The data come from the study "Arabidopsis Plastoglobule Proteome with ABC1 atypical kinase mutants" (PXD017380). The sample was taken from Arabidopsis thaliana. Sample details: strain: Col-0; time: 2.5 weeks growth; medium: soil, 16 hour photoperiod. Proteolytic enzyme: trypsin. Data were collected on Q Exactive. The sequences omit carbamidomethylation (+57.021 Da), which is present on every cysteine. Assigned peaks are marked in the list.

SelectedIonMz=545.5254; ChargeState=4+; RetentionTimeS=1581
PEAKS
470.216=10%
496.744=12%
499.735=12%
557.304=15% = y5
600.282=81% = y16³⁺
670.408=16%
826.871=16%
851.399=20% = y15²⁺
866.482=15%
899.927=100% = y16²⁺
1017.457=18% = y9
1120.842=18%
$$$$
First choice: LGPLPPQKMEATDDESSHVK
How sure: 0.60
Other possibilities: none